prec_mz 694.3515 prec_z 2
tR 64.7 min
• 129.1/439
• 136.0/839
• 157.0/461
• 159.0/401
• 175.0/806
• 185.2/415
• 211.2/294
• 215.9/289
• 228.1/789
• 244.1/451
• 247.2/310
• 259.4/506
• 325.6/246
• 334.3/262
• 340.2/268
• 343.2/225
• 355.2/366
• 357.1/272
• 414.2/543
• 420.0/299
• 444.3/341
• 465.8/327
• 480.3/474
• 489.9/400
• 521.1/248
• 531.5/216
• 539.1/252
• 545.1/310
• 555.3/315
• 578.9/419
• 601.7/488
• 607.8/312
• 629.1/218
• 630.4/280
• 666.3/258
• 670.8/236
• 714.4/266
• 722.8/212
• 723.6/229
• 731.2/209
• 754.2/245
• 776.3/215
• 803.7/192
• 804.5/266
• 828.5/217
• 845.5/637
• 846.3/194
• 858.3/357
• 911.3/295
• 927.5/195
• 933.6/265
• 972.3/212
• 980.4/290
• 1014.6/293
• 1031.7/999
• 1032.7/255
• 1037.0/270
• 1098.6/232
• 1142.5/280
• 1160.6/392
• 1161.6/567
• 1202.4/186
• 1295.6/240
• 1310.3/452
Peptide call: LNEWNTVNLER, probability 0.99
Molecular formula: C60H94N18O20
Calculated monoisotopic mass: 1386.6892 Da
Precursor error: -0.5 ppm
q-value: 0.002
Protein: Agrin (agrn, A0A8M9PKT2)
Location: 1712-1722
Measured neutral mass: 1386.688 Da
Annotated peaks: 157.0 y1-H2O, 159.0 W immonium, 175.0 y1, 211.2 b2-NH3, 228.1 b2, 340.2 b3-NH3, 357.1 b3, 531.5 y4, 630.4 y5, 714.4 y6-NH3, 731.2 y6, 828.5 y7-NH3, 845.5 y7, 846.3 y7 M+1, 1031.7 y8, 1032.7 y8 M+1, 1142.5 y9-H2O, 1160.6 y9

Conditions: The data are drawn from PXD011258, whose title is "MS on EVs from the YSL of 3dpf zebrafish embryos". The sample was taken from Danio rerio. The study characterises extracellular vesicles (exosomes) in zebrafish using CD63-pHluorin as a marker. EVs from cultured zebrafish fibroblasts were profiled first. Then EVs from dissociated 3 dpf embryos expressing CD63-pHluorin in the yolk syncytial layer were enriched by GFP-trap and compared with a background pull-down from non-expressing control embryos. The protein sample was treated with trypsin for digestion. The fragmentation method was HCD, and the measurements were made on LTQ Orbitrap. Low-resolution MS/MS; allow 0.5 m/z on fragment masses.